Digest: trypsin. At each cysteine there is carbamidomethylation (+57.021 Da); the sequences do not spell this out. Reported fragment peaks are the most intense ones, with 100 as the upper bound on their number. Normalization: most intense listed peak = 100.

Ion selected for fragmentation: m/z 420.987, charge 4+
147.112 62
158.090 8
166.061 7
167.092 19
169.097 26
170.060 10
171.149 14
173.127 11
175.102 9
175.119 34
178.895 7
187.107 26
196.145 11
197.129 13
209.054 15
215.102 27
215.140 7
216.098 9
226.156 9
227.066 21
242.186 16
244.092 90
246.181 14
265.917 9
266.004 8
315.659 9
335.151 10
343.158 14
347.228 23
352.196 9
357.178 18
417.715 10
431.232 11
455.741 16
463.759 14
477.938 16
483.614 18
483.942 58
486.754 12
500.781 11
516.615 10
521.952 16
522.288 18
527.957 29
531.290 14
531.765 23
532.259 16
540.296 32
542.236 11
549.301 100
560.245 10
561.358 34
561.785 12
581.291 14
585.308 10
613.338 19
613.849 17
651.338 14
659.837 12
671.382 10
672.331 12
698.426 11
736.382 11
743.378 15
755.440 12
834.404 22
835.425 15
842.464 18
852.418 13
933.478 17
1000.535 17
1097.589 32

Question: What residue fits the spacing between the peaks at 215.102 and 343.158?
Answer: Observed difference: 128.056. Matching residue: glutamine (Q). Residue mass: 128.059.

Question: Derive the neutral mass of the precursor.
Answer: In daltons, 1679.919, from (m/z − 1.00728) × 4.

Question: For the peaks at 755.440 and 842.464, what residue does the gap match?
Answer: Difference 87.024, in line with serine (S) (residue mass 87.032).

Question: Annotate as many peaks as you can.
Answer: y(1) +K at 147.11 | y(2) +V at 246.18 | y(3) +T at 347.23 | y(5) +TL at 561.36 | y(6) +H at 698.43 | y(7) +G at 755.44 | y(8) +S at 842.46 | y(10) +GT at 1000.54 | y(10)^2 at 500.78 | y(11) +P at 1097.59 | y(11)^2 at 549.30 | y(12)^2 +K at 613.34 | y(15)^3 +DQL at 527.96 | b(2) +VD at 215.10 | b(3) +Q at 343.16 | b(9)^2 at 463.76 | y(11)-H2O^2 at 540.30 | a(2) at 187.11 | HTL internal at 352.20 | DQL internal at 357.18

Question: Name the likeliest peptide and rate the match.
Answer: VDQLKPGTSGHTLTVK (99%)